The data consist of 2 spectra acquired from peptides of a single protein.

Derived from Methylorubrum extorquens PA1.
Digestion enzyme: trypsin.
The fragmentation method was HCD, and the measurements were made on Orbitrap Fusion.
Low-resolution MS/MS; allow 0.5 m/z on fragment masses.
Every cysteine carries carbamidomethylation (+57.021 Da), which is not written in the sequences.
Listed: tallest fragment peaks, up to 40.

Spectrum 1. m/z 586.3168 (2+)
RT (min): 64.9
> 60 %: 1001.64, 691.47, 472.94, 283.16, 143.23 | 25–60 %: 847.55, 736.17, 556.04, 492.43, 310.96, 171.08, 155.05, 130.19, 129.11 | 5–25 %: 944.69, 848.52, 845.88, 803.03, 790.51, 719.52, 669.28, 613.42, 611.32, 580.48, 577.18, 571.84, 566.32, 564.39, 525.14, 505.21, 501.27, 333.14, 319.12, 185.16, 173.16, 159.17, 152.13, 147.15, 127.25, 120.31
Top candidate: AVGPGVWTAWK [very strong]
Fragment ions: y8++ = 472.94, a2 = 143.23, y5 = 691.47, y9 = 1001.64, y7 = 847.55, b2 = 171.08, y1-H2O = 129.11, y9++ = 501.27, y4 = 505.21, immonium W = 159.17, y1 = 147.15, y2 = 333.14, y6 = 790.51, prec-H2O++ = 577.18, y8 = 944.69, y7 M+1 = 848.52

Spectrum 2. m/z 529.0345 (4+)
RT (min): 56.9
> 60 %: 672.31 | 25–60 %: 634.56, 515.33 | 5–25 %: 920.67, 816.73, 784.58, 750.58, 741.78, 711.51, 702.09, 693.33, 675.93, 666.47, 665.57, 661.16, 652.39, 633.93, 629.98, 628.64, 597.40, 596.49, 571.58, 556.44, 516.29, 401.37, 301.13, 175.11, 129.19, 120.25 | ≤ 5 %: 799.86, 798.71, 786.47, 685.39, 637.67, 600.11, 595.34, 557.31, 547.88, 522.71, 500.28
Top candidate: VNIRGEDAFERDPVNLIR [very strong]
Fragment ions: y17+++ = 672.31, y4 = 515.33, y10++ = 629.98, b12++ = 702.09, y11++ = 665.57, b13++ = 750.58, y6 = 711.51, y9++ = 556.44, b6-NH3 = 652.39, y1 = 175.11, immonium F = 120.25, y3 = 401.37, y4 M+1 = 516.29, y5-NH3 = 597.40, b7 = 784.58

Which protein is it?
Bifunctional uridylyltransferase/uridylyl-removing enzyme (glnD, A0AAX3WG94).

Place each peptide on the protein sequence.
VNIRGEDAFERDPVNLIR (380-397), AVGPGVWTAWK (617-627).

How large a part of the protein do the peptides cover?
The peptides cover 29 of the 928 residues, i.e. 3%.